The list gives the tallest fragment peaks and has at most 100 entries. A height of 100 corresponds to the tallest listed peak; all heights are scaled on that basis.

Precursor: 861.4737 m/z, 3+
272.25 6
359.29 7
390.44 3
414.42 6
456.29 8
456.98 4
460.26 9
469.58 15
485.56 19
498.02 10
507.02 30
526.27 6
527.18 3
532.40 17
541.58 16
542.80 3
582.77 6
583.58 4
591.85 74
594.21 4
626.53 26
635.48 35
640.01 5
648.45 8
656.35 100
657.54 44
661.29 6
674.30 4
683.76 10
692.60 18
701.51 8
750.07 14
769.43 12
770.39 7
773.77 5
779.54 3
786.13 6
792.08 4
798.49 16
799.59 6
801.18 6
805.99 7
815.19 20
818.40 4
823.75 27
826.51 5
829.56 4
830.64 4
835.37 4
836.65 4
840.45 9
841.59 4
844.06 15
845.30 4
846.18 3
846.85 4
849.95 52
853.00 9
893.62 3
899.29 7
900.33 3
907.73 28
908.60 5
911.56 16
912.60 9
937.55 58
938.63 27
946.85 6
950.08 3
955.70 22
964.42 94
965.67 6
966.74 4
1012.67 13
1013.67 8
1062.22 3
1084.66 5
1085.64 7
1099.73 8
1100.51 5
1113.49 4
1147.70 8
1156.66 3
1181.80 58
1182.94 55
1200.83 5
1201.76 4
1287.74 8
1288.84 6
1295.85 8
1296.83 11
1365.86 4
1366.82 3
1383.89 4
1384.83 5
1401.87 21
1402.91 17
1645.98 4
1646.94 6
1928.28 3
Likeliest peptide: [TMT6plex]-AIAPSEITSTSNPFPALPVTSPR
How sure: confident, 99%
Modifications: a TMT 6/10/11-plex tag on the N-terminus; Chemical formula: C113[13C]4H189N28[15N]O36; Cleavages seen: 17 of 22; From protein: Nucleolar RNA-associated family protein (PAPYR_12486, A0ABQ8U1U5); Position in protein: 36-58; Protein's organism: Paratrimastix pyriformis; Order not shown by the fragments: A1-I2, P4-E6, P18-V19, P22-R23
Fragment annotation: 272.25 (y2), 359.29 (y3), 414.42 (b2), 456.29 (b7^2), 460.26 (y4), 469.58 (y9^2), 485.56 (b3), 507.02 (b8^2), 635.48 (b11-H2O^2), 648.45 (y12^2), 656.35 (y6), 657.54 (y6+i), 701.51 (b12^2), 750.07 (b13^2), 769.43 (y7), 770.39 (y7+i), 786.13 (y15^2), 798.49 (b6), 799.59 (b6+i), 823.75 (b14^2), 836.65 (y16^2), 840.45 (y8), 841.59 (y8+i), 907.73 (b16^2), 911.56 (b7), 912.60 (b7+i), 937.55 (y9), 938.63 (y9+i), 964.42 (b17^2), 1012.67 (b8 or b18^2), 1062.22 (b19^2), 1084.66 (y10), 1099.73 (b9), 1181.80 (y11), 1200.83 (b10), 1201.76 (b10+i), 1287.74 (b11), 1288.84 (b11+i), 1295.85 (y12), 1401.87 (b12), 1402.91 (b12+i), 1645.98 (b14)

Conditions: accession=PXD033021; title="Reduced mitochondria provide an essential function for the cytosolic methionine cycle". Material from Paratrimastix pyriformis was analysed. The sample: material: cells; tmt channels: differential centrifugation subcellular fractions (LOPIT). For digestion, trypsin was used. Fragmentation was carried out by CID, with Orbitrap Fusion as the instrument. Fragment tolerance: 0.5 m/z.